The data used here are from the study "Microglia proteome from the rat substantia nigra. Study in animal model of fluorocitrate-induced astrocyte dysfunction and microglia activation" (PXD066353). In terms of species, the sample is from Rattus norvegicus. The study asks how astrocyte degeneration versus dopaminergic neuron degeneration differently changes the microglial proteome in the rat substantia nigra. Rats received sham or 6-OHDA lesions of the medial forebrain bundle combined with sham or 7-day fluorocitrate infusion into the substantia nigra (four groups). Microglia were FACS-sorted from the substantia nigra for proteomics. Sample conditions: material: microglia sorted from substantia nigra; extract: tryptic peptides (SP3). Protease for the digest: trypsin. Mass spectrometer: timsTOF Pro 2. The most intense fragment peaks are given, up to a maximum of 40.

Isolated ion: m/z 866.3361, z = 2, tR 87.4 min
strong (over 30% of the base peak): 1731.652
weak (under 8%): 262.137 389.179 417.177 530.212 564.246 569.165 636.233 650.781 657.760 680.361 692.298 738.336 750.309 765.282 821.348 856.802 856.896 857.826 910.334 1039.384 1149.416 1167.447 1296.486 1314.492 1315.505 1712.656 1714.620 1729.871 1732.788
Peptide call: E[Dehydrated]C[Carbamidomethyl]C[Carbamidomethyl]HGDLLEC[Carbamidomethyl]ADDR [low]
Matched peaks: b4 569.165, y5 636.233, y11 2+ 650.781, y6 765.282, parent-NH3 2+ 857.826, parent 1731.652